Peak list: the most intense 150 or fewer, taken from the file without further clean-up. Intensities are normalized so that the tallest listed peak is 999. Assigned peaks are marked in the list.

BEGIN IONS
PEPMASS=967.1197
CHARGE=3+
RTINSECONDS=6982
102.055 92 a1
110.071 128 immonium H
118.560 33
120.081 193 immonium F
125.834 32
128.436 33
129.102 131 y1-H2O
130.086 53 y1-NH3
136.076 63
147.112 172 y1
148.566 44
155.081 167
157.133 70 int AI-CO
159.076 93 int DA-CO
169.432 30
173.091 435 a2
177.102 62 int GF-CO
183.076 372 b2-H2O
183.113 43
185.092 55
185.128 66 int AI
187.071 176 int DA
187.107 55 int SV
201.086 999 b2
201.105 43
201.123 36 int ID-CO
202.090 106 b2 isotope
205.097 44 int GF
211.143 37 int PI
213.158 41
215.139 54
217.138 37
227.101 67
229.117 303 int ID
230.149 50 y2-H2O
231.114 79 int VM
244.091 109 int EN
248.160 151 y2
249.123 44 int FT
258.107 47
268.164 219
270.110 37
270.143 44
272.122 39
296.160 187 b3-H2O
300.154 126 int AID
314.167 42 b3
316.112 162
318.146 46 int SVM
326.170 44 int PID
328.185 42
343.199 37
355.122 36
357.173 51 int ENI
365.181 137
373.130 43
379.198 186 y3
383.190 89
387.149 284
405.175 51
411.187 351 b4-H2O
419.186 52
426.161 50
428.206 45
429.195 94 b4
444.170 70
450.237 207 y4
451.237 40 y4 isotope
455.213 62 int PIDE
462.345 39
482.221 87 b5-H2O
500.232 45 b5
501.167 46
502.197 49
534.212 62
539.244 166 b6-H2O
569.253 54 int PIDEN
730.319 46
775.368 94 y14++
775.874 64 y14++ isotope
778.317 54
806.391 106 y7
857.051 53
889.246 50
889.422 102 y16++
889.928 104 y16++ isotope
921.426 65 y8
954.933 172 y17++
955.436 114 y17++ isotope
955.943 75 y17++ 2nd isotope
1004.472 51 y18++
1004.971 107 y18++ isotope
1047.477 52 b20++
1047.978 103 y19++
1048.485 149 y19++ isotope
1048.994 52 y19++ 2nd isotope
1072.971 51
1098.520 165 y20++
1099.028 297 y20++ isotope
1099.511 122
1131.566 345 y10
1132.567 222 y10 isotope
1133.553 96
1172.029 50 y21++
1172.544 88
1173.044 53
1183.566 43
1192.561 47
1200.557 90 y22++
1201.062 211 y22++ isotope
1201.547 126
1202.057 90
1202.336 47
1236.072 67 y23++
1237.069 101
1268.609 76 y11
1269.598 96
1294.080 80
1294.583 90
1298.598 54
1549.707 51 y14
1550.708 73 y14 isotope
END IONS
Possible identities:
1. EAIDAGFTSVMIDGSHHPIDENIAMTK, 99%
Modified residues: none; Calculated mass: 2898.3528 Da; Error: -5.4 ppm; Bonds covered: 19 of 26; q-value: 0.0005

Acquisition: Peptides were generated by digestion with trypsin. Spectra from Q Exactive, fragmentation method HCD.